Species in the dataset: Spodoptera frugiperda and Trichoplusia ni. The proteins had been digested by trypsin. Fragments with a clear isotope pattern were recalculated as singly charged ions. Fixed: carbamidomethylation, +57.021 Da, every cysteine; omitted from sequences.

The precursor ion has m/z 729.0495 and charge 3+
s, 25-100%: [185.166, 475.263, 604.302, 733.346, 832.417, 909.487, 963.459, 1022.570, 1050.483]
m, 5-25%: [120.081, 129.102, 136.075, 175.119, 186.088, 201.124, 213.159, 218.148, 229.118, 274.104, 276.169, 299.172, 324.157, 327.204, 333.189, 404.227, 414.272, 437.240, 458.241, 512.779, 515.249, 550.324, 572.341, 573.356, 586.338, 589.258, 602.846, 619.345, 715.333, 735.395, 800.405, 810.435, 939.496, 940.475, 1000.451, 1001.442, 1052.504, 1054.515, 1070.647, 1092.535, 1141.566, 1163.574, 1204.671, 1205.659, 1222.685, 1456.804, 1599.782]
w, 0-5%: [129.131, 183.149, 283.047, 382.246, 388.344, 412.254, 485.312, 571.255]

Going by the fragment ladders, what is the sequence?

The precursor m/z of 729.0495 at charge 3+ translates to a neutral mass of 2184.127 Da.

y ladder, starting at 19.018 for water plus a proton, read from the C-terminus:
y1 175.119: +156.101 = R
y2 276.169: +101.050 = T
y3 333.189: +57.020 = G
y4 404.227: +71.038 = A
y5 475.263: +71.036 = A
y6 604.302: +129.039 = E
y7 733.346: +129.044 = E
y8 832.417: +99.071 = V
y9 963.459: +131.042 = M
y10 1050.483: +87.024 = S
y11 1163.574: +113.091 = L/I
Gap between the last y ion and the whole peptide (MH+): 1021.56 = an unread stretch

b series, reading in from the N-terminus, initial value a proton (1.007):
b2 213.159: +212.152 = a gap (could be L/I + V, in either order)
b3 327.204: +114.045 = N
b4 458.241: +131.037 = M
b5 586.338: +128.097 = K
b(n) 909.487: +323.149 = a gap (could be H + W, in either order)
b(n) 1022.570: +113.083 = L/I
b(n) 1222.685: +200.115 = a gap (could be L/I + S, or T + V, in either order)

From these steps alone: {212.152}NMK{323.149}LLSMVEEAAGTR. Leu and Ile weigh the same, so both are written L.

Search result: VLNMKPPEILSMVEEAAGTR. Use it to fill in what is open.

212.152: VL, 212.152 by calculation
323.149: PPE, 323.148 by calculation
Calculated mass 2184.128 Da; observed 2184.127 Da.

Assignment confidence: very strong
Marked peaks: y(1) 175.12 | y(2) 276.17 | y(3) 333.19 | y(4) 404.23 | y(5) 475.26 | y(6) 604.30 | y(7) 733.35 | y(8) 832.42 | y(9) 963.46 | y(10) 1050.48 | y(11) 1163.57 | y(15)^2 800.41 | b(2) 213.16 | b(3) 327.20 | b(4) 458.24 | b(5) 586.34 | b(8) 909.49 | b(9) 1022.57 | b(11) 1222.69 | y(7)-H2O 715.33 | b(11)-H2O 1204.67 | b(11)-NH3 1205.66 | b(11)-H2O^2 602.85 | a(2) 185.17 | internal-LS 201.12 | internal-VE 229.12 | internal-PPE 324.16 | internal-PPEI 437.24 | internal-PPEIL 550.32